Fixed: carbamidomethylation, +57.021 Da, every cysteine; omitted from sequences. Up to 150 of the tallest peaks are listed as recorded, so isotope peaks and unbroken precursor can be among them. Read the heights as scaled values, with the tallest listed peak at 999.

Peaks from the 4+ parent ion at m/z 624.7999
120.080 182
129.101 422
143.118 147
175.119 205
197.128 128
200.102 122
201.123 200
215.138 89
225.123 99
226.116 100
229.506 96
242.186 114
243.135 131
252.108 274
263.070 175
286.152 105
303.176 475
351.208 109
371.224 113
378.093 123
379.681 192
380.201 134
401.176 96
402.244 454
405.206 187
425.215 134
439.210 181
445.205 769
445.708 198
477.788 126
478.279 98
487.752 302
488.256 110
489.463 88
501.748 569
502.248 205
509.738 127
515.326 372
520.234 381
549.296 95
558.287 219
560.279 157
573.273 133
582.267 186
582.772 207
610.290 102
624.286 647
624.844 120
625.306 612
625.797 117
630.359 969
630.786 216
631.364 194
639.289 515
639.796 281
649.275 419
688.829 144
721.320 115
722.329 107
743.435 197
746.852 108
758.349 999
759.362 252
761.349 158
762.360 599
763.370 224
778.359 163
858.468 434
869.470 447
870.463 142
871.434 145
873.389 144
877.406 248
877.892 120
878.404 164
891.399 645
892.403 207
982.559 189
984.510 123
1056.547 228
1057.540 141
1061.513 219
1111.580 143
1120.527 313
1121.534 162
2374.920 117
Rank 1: NHKPDDAVGTQNVDM[Oxidation]DLDIVQR
Certainty: 0.99
Not ruled out: none
Bonds covered: 14 of 21
Protein: Coiled-coil domain-containing protein 12 (ccdc-12, Q95XJ1)
Neutral mass: 2495.170 Da
Order not shown by the fragments: N1-H2, P4-A7, G9-Q11, D14-M15
Matched peaks: y1 175.119 | b2 252.108 | y2-NH3 286.152 | y2 303.176 | int DM[Oxidation]D 378.093 | b3 380.201 | int GTQN 401.176 | y3 402.244 | b8²⁺ 439.210 | b10-NH3²⁺ 509.738 | y4 515.326 | b11-H2O²⁺ 573.273 | b11²⁺ 582.267 | b11²⁺ iso1 582.772 | y10²⁺ 610.290 | y5 630.359 | b12-NH3²⁺ 630.786 | y5 iso1 631.364 | b12²⁺ 639.289 | b12²⁺ iso1 639.796 | b13²⁺ 688.829 | y6 743.435 | b7 778.359 | y7 858.468 | b8 877.406 | b8 iso1 878.404 | y9 1120.527 | y9 iso1 1121.534

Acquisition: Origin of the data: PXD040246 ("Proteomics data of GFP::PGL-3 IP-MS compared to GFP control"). Sample origin: Caenorhabditis elegans. The protein sample was treated with trypsin for digestion. The spectra come from Orbitrap Exploris 480, and fragmentation was by HCD.